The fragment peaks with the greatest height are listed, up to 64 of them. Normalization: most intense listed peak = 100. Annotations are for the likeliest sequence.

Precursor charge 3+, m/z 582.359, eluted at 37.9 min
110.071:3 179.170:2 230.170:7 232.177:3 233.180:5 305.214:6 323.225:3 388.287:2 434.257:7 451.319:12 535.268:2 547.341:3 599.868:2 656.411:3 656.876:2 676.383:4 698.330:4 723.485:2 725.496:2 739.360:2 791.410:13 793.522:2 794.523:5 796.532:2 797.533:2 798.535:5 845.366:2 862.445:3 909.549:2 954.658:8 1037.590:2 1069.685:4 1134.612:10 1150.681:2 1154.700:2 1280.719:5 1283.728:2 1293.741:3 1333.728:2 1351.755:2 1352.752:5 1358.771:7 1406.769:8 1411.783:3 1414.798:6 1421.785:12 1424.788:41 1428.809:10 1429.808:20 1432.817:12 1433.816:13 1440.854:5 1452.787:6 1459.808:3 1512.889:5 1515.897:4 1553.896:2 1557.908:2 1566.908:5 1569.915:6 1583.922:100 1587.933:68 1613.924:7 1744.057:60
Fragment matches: y1 +K(tmtpro) = 451.32, y3 +AK(tmtpro) = 954.66, y4 +D = 1069.69, y5^2 +E = 599.87, y6^2 +L = 656.41, b1 +(tmtpro)-E = 434.26, b2 +L = 547.34, b3 +E = 676.38, b4 +D = 791.41, b5 +A = 862.45, intact tag = 305.21
Putative IDs:
1. (tmtpro)-ELEDAK(tmtpro)K(tmtpro), 0.90
PTMs: a TMTpro tag on the N-terminus, a TMTpro tag on K6 and a TMTpro tag on K7
Molecular formula: C59[13C]21H136N12[15N]6O23
Calculated monoisotopic mass: 1744.0552 Da
Explained intensity: 11%
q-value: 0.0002

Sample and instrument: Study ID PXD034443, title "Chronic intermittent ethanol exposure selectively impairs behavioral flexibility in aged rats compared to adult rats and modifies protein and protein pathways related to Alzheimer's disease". Species: Rattus norvegicus. The peptides result from digestion with trypsin. Spectrometer: Q Exactive HF.